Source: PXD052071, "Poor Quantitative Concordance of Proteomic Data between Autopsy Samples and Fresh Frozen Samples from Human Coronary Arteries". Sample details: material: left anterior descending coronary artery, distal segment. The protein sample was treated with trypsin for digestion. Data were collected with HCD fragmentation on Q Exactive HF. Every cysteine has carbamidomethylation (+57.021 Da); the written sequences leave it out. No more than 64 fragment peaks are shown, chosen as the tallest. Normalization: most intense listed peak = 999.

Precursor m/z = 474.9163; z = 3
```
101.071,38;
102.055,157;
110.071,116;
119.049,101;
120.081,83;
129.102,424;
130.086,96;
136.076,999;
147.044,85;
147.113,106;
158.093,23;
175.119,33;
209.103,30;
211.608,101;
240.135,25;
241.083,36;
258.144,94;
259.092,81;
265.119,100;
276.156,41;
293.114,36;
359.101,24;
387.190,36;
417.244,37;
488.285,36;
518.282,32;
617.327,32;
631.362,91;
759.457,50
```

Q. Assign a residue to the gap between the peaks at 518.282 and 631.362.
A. Gap 113.080: leucine or isoleucine (L/I), residue mass 113.084.

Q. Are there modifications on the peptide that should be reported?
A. No, there is none to report.

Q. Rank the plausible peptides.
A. YEEEIKLLEEK
ID confidence: 99%

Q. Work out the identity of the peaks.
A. 136.076 Y immonium; 129.102 y1-18; 102.055 E immonium; 147.113 y1; 265.119 a2; 130.086 y1-17; 258.144 y2-18; 631.362 y5; 259.092 internal EE; 759.457 y6; 276.156 y2; 241.083 internal EE-18; 293.114 b2; 387.190 y3-18; 518.282 y4

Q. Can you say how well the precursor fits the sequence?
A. The error is -1.3 ppm relative to the theoretical m/z of 474.9169.

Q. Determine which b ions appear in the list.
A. b2.